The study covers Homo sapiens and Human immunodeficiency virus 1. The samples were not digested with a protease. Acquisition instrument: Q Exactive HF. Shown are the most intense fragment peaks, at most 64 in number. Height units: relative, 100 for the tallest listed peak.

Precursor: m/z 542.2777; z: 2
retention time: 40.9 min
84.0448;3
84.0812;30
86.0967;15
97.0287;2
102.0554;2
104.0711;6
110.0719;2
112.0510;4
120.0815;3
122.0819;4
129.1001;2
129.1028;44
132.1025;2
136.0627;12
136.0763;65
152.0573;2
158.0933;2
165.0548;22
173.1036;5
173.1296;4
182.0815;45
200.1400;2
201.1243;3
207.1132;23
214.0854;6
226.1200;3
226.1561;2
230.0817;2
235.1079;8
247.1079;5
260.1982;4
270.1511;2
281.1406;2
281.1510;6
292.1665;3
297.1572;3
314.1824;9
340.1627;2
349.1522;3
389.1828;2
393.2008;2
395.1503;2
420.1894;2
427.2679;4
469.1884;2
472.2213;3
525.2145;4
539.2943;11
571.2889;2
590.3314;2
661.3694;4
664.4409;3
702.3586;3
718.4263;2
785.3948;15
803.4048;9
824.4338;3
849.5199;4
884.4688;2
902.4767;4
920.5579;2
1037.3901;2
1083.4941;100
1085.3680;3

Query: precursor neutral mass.
Subtract 1.00728 from the m/z and multiply the result by 2: 1082.541 Da.

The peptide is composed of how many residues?
9 residues in total.

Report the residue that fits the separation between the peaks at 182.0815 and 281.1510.
The distance between the peaks is 99.0695, which fits the residue mass of valine (V), 99.0684.

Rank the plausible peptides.
KANPQYTVY
P(correct): 0.99

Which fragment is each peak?
84.0448 [imm Q-NH3]; 84.0812 [imm K-NH3]; 136.0763 [imm Y]; 182.0815 [y1]; 200.1400 [b2]; 270.1511 [b5++]; 281.1510 [y2]; 297.1572 [b3-NH3]; 314.1824 [b3]; 340.1627 [internal NPQ]; 389.1828 [internal PQY]; 393.2008 [b7-H2O++]; 539.2943 [b5]; 702.3586 [b6]; 785.3948 [b7-H2O]; 803.4048 [b7]; 884.4688 [b8-H2O]; 902.4767 [b8]

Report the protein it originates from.
Serine/threonine-protein phosphatase 2A 56 kDa regulatory subunit gamma isoform (PPP2R5C, Q13362, Homo sapiens), residues 438 to 446.

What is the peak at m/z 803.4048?
m/z 803.4048 corresponds to b7, i.e. the first 7 residues (KANPQYT), charge 1+.